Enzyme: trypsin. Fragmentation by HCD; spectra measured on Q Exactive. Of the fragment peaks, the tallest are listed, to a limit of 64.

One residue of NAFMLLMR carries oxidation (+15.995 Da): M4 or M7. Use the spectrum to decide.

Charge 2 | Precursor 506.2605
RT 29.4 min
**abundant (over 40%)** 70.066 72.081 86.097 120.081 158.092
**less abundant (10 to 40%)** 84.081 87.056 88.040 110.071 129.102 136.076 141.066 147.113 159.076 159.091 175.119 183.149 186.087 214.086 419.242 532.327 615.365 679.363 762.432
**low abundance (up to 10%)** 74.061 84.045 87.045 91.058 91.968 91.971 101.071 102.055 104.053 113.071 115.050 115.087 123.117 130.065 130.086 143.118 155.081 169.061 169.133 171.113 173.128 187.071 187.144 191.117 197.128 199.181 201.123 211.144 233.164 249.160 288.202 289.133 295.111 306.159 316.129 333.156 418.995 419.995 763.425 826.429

The modification is on M4: NAFM[Oxidation]LLMR. The ions y2 at 306.159, y3 at 419.242 and y4 at 532.327 fit M4 and not M7.

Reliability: secure
Ions assigned: 175.119 -> y1 | 306.159 -> y2 | 419.242 -> y3 | 532.327 -> y4 | 679.363 -> y5 | 826.429 -> y6 | 186.087 -> b2 | 333.156 -> b3 | 289.133 -> y2-NH3 | 615.365 -> y5-CH4SO | 762.432 -> y6-CH4SO | 169.061 -> b2-NH3 | 316.129 -> b3-NH3 | 87.056 -> a1 | 158.092 -> a2 | 295.111 -> internal FM[Oxidation] | 86.097 -> imm L/I | 104.053 -> imm M | 120.081 -> imm F